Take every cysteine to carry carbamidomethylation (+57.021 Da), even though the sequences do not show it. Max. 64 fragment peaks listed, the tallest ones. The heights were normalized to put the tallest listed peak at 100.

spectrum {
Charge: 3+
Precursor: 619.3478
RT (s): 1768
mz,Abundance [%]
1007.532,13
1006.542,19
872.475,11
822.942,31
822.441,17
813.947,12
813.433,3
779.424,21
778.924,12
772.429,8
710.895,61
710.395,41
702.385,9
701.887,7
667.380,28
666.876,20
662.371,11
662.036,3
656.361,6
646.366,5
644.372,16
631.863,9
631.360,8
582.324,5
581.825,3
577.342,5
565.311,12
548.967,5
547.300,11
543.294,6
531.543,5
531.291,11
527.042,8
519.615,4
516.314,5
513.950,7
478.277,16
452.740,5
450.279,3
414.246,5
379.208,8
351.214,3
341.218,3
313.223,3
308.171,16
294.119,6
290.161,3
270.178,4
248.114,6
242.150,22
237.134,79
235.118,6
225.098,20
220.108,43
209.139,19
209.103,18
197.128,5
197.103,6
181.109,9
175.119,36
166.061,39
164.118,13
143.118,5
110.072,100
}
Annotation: 175.119 y1, 516.314 y4, 644.372 y6, 772.429 y7, 1006.542 y9, 581.825 y10^2, 631.360 y11^2, 666.876 y12^2, 710.395 y13^2, 778.924 y14^2, 519.615 y14^3, 822.441 y15^2, 701.887 y13-NH3^2, 813.433 y15-H2O^2, 242.150 internal-GAL, 341.218 internal-GALV, 414.246 internal-SAVR, 110.072 immonium H, 631.863 y11^2 isotope, 667.380 y12^2 isotope, 702.385 y13-NH3^2 isotope, 710.895 y13^2 isotope, 779.424 y14^2 isotope, 822.942 y15^2 isotope
Suggested sequence: LVSHSAVRPHQGALVER
Match probability: 99%
Other contenders: none close
Modifications: none
Molecular formula: C80H134N28O23
Explained intensity: 51%
Bonds covered: 11 of 16
Protein match: Transmembrane protease serine 5 (TMPRSS5, Q9H3S3)
Protein positions: 277-293
Organism: Homo sapiens
Stretches of unproven order: L1-V2, P9-H10, G12-A13, L14-E16

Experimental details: The sample comes from Homo sapiens. MS2 fragmentation method: HCD.